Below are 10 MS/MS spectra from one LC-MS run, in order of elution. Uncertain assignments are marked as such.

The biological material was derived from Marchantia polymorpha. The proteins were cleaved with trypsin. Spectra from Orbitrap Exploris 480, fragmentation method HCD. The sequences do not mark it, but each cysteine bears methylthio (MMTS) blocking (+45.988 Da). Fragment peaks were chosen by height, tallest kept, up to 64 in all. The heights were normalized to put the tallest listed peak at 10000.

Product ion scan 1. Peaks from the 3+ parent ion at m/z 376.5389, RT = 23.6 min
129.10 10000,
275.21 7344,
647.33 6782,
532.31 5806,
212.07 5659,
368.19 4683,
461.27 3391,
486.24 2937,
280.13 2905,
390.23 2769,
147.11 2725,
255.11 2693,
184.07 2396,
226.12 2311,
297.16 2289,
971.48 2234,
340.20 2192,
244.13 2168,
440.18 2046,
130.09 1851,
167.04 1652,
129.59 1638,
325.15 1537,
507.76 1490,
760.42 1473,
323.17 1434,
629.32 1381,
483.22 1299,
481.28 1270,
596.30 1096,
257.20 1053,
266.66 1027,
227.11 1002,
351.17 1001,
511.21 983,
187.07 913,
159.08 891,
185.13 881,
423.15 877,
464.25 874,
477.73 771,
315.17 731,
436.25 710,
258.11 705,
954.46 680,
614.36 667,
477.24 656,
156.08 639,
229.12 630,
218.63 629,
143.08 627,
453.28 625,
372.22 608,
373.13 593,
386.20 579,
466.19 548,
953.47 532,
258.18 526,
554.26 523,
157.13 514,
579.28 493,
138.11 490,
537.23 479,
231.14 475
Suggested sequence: IAS(-18.01)NLDAADKK
Certainty: high, 85%
Ion assignments:
147.11  y1
275.21  y2
138.11  y2++
390.23  y3
461.27  y4
231.14  y4++
532.31  y5
266.66  y5++
647.33  y6
760.42  y7
507.76  y10++
185.13  b2
368.19  b4
481.28  b5
596.30  b6
129.10  y1-H2O
130.09  y1-NH3
257.20  y2-H2O
258.18  y2-NH3
129.59  y2-NH3++
372.22  y3-H2O
629.32  y6-H2O
315.17  y6-H2O++
351.17  b4-NH3
464.25  b5-NH3
579.28  b6-NH3
157.13  a2
340.20  a4
453.28  a5
143.08  int(AA)
156.08  int(S(-18.01)N-CO)
159.08  int(DA-CO)
184.07  int(S(-18.01)N)
187.07  int(DA)
229.12  int(LD)
244.13  int(DK)
255.11  int(AS(-18.01)N)
258.11  int(DAA)
297.16  int(S(-18.01)NL)
373.13  int(DAAD)
386.20  int(AADK)

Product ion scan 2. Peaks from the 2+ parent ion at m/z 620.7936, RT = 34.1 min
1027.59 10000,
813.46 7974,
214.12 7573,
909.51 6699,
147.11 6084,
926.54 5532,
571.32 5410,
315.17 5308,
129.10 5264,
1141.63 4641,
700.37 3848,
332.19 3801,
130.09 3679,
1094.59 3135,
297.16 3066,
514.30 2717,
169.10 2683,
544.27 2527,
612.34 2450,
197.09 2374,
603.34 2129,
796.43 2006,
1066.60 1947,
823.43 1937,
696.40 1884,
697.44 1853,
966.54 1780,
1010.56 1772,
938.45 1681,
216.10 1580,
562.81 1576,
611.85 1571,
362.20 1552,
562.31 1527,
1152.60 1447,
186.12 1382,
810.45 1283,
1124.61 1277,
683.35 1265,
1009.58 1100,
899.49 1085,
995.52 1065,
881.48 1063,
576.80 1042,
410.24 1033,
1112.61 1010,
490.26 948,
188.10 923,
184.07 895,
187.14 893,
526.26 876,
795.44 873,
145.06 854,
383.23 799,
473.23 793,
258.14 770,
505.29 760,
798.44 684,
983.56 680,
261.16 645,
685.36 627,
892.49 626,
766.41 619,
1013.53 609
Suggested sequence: GSGTN(+0.98)GYIQTNK
Certainty: high, 90%
Ion assignments:
147.11  y1
261.16  y2
362.20  y3
490.26  y4
603.34  y5
766.41  y6
823.43  y7
938.45  y8
145.06  b2
129.10  y1-H2O
130.09  y1-NH3
473.23  y4-NH3
184.07  b3-H2O

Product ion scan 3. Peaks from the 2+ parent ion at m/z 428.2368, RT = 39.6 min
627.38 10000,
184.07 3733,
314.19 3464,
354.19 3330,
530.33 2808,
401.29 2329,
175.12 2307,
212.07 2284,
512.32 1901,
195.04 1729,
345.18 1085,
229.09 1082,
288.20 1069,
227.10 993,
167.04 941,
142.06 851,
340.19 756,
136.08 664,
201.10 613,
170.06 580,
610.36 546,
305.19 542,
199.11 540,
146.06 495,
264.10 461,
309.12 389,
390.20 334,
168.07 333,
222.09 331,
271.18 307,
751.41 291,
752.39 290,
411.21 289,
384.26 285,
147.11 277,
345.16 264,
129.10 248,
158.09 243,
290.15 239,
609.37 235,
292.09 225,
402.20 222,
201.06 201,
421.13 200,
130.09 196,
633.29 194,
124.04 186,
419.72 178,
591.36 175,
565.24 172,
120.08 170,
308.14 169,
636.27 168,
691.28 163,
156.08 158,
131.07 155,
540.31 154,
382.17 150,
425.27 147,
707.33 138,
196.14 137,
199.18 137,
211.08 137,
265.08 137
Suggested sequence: NNPELLR
Certainty: very high, 99%
Ion assignments:
175.12  y1
288.20  y2
401.29  y3
530.33  y4
627.38  y5
314.19  y5++
229.09  b2
158.09  y1-NH3
271.18  y2-NH3
384.26  y3-NH3
512.32  y4-H2O
609.37  y5-H2O
610.36  y5-NH3
305.19  y5-H2O++
211.08  b2-H2O
212.07  b2-NH3
308.14  b3-H2O
309.12  b3-NH3
201.10  a2
419.72  p-NH3++
199.11  int(PE-CO)
227.10  int(PE)
340.19  int(PEL)

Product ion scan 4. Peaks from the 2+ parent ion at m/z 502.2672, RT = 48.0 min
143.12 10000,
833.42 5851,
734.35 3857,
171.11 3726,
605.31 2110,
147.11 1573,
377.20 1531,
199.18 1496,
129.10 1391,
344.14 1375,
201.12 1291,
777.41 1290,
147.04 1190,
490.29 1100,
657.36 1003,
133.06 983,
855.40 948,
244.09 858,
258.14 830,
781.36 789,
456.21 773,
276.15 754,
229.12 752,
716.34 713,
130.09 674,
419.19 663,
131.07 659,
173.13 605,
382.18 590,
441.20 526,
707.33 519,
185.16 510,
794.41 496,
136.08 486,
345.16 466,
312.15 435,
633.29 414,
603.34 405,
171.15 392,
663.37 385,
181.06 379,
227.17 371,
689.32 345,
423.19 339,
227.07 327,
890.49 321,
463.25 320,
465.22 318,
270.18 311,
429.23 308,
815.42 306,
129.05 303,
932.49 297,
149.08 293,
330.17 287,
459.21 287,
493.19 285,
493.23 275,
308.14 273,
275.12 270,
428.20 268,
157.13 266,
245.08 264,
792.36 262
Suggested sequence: AVVEDLTEK
Certainty: very high, 99%
Ion assignments:
147.11  y1
276.15  y2
377.20  y3
490.29  y4
605.31  y5
734.35  y6
833.42  y7
932.49  y8
171.11  b2
270.18  b3
129.10  y1-H2O
130.09  y1-NH3
258.14  y2-H2O
716.34  y6-H2O
815.42  y7-H2O
143.12  a2
201.12  int(VE-CO)
227.07  int(ED-H2O)
229.12  int(VE)
245.08  int(ED)
312.15  int(DLT-H2O)
330.17  int(DLT)
344.14  int(VED)
459.21  int(EDLT)

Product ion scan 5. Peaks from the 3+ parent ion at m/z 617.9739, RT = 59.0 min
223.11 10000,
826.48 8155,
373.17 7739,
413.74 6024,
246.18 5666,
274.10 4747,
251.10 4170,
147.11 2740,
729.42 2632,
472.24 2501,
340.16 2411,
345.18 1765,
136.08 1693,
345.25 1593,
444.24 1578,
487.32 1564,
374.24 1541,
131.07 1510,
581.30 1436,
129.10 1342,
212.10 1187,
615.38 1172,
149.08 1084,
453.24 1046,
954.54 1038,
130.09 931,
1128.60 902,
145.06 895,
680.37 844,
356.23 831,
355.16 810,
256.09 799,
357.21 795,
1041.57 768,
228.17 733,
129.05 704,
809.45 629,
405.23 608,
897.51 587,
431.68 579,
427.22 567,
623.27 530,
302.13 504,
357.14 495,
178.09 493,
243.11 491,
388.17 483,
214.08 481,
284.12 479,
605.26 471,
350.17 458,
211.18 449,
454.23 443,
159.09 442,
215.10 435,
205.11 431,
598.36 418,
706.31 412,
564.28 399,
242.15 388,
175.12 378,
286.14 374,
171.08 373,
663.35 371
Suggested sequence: SYVDSATSSGAPNQIQVK
Certainty: very high, 99%
Ion assignments:
147.11  y1
246.18  y2
374.24  y3
487.32  y4
615.38  y5
729.42  y6
826.48  y7
413.74  y7++
897.51  y8
954.54  y9
1041.57  y10
1128.60  y11
251.10  b2
350.17  b3
623.27  b6
129.10  y1-H2O
130.09  y1-NH3
228.17  y2-H2O
356.23  y3-H2O
357.21  y3-NH3
598.36  y5-NH3
809.45  y7-NH3
405.23  y7-NH3++
605.26  b6-H2O
706.31  b7-H2O
223.11  a2
145.06  int(SG)
212.10  int(PN)
215.10  int(VD)
242.15  int(QI)
243.11  int(NQ)
256.09  int(DSA-H2O)
274.10  int(DSA)
284.12  int(VDS-H2O)
302.13  int(VDS)
340.16  int(PNQ)
373.17  int(VDSA)
453.24  int(PNQI)
581.30  int(PNQIQ)
680.37  int(PNQIQV)
136.08  imm. Y

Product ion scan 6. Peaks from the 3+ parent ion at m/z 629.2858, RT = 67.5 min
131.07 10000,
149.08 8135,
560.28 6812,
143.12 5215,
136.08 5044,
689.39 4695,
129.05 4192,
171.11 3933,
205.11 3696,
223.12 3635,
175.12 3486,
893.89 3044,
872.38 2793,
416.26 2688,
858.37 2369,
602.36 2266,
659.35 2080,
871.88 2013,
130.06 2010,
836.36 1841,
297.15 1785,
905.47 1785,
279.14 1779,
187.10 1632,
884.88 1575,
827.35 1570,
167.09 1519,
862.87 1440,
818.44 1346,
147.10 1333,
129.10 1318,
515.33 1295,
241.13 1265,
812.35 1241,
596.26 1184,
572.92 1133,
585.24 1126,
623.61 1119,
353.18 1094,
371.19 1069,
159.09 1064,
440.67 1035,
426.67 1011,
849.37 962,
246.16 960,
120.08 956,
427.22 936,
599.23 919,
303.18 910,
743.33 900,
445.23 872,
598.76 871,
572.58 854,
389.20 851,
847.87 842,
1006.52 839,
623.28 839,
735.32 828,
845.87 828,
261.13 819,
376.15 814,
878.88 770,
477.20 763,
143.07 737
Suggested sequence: VAADNIEETSESSVLQR and a calcium ion in place of two protons (+37.947 Da), position not fixed by the fragments
Certainty: high, 90%
Ion assignments:
175.12  y1
303.18  y2
416.26  y3
515.33  y4
602.36  y5
689.39  y6
818.44  y7
905.47  y8
1006.52  y9
858.37  y15++
572.58  y15+++
893.89  y16++
596.26  y16+++
171.11  b2
849.37  y15-H2O++
884.88  y16-H2O++
143.12  a2
623.28  p-H2O+++
623.61  p-NH3+++
572.92  y15+++ isotope

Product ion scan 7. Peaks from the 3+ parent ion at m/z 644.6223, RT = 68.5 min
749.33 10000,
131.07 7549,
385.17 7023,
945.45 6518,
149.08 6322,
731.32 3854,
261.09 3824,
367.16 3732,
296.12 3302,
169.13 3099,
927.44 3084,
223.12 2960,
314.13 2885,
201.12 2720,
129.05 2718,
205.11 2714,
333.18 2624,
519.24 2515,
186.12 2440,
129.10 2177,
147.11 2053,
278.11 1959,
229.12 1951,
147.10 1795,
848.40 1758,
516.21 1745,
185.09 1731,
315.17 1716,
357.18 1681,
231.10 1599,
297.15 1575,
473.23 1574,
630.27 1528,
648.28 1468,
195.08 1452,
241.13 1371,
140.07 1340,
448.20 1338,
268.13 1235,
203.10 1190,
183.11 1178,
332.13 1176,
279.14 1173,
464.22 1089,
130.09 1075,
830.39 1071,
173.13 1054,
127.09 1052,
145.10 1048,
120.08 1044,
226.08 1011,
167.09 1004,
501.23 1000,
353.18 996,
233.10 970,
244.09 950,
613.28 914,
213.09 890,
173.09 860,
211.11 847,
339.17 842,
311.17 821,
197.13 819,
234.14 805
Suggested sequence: ETT(-18.01)AMEVENPVTEADGEK
Certainty: low, 40%
Could also be: ET(-18.01)TAMEVENPVTEADGEK, very low, 35%; E(-18.01)TTAMEVENPVTEADGEK, very low, 15%
Ion assignments, assuming the first:
147.11  y1
333.18  y3
167.09  y3++
448.20  y4
519.24  y5
648.28  y6
749.33  y7
848.40  y8
945.45  y9
473.23  y9++
231.10  b2
314.13  b3
385.17  b4
516.21  b5
129.10  y1-H2O
130.09  y1-NH3
315.17  y3-H2O
501.23  y5-H2O
630.27  y6-H2O
731.32  y7-H2O
830.39  y8-H2O
927.44  y9-H2O
464.22  y9-H2O++
213.09  b2-H2O
296.12  b3-H2O
367.16  b4-H2O
203.10  a2
357.18  a4
169.13  int(PV-CO)
173.13  int(VT-CO)
183.11  int(VT-H2O)
185.09  int(TT(-18.01))
197.13  int(PV)
201.12  int(VT)
211.11  int(EV-H2O)
226.08  int(EN-H2O)
229.12  int(EV)
233.10  int(ME-CO)
244.09  int(EN)
261.09  int(ME)
311.17  int(NPV)
332.13  int(AME)
613.28  int(PVTEAD)

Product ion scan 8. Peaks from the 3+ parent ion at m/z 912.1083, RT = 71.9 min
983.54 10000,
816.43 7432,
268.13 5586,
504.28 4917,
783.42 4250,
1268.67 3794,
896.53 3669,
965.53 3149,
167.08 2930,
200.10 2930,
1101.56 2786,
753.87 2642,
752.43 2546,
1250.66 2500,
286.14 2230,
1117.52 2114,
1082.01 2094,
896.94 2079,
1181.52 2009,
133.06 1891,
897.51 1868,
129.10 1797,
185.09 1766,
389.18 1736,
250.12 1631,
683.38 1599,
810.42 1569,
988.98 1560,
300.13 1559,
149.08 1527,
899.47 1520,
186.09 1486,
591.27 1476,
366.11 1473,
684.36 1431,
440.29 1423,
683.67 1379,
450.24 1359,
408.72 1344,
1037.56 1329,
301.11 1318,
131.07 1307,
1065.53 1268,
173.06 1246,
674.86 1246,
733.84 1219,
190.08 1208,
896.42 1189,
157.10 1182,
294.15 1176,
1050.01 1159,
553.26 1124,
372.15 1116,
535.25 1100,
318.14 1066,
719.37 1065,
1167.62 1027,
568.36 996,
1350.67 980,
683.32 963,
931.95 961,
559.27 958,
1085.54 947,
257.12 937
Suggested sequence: KPVEETVLSPSTPSTPST(+79.97)PGGTPLM(+15.99)K
Certainty: moderate, 75%
Could also be: KPVEETVLSPSTPSTPS(+79.97)TPGGTPLM(+15.99)K, very low, 5%; KPVEETVLSPSTPST(+79.97)PSTPGGTPLM(+15.99)K, very low, 5%
Ion assignments, assuming the first:
294.15  y2
504.28  y4
719.37  y7
816.43  y8
408.72  y8++
1181.52  y11
591.27  y11++
733.84  y14++
684.36  b6
783.42  b7
983.54  b9
1167.62  b11
1268.67  b12
129.10  y1-H2O
440.29  y4-CH4SO
752.43  y8-CH4SO
899.47  y9-H3PO4
450.24  y9-H3PO4++
1117.52  y11-CH4SO
559.27  y11-CH4SO++
965.53  b9-H2O
1250.66  b12-H2O
674.86  b13-NH3++
268.13  int(PST-H2O)
286.14  int(PST)
366.11  int(PST(+79.97))

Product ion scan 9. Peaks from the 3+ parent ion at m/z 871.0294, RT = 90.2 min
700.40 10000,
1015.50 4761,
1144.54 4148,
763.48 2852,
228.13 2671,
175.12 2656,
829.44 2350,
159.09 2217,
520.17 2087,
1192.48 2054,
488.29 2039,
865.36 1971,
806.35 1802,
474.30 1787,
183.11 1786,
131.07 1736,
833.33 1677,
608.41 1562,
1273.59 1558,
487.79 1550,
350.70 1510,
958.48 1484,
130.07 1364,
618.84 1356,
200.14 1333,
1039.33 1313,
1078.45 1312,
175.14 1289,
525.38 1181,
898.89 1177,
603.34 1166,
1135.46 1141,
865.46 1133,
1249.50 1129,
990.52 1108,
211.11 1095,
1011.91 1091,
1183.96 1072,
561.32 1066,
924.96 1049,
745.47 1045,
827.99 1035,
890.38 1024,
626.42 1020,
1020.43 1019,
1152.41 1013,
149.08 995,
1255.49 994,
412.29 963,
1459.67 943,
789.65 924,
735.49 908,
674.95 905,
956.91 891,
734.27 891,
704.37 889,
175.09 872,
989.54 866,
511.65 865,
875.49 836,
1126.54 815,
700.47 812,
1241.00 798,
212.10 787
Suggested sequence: LNNDDQDADLWEEGEEPETVVR and a calcium ion in place of two protons (+37.947 Da), position not fixed by the fragments
Certainty: high, 90%
Ion assignments:
175.12  y1
474.30  y4
603.34  y5
700.40  y6
350.70  y6++
829.44  y7
958.48  y8
1015.50  y9
1144.54  y10
1273.59  y11
1459.67  y12
898.89  y15++
1020.43  y17++
1135.46  y19++
1192.48  y20++
1249.50  y21++
833.33  y21+++
228.13  b2
1039.33  b9
1152.41  b10
1126.54  y10-H2O
890.38  y15-NH3++
1011.91  y17-NH3++
1183.96  y20-NH3++
1241.00  y21-NH3++
211.11  b2-NH3
200.14  a2
865.36  p-NH3+++
159.09  imm. W

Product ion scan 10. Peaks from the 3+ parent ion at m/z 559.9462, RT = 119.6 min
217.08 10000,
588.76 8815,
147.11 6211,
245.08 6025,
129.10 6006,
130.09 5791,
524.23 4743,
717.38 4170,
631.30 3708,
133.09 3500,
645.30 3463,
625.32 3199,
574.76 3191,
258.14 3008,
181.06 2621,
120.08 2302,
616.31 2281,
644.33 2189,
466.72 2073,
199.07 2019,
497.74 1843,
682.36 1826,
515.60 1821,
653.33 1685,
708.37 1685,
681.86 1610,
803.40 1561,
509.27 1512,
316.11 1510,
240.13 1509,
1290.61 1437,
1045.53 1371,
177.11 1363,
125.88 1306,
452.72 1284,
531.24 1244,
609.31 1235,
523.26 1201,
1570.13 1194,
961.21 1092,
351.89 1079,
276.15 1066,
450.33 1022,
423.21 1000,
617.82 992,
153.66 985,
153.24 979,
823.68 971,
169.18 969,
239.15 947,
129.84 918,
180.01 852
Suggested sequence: DEAIAALPIDELIEK, carrying a calcium ion in place of two protons (+37.947 Da) at an undetermined site
Certainty: low, 40%
Ion assignments:
147.11  y1
276.15  y2
497.74  y8++
625.32  y11++
681.86  y12++
717.38  y13++
245.08  b2
316.11  b3
129.10  y1-H2O
130.09  y1-NH3
258.14  y2-H2O
616.31  y11-H2O++
708.37  y13-H2O++
217.08  a2
682.36  y12++ isotope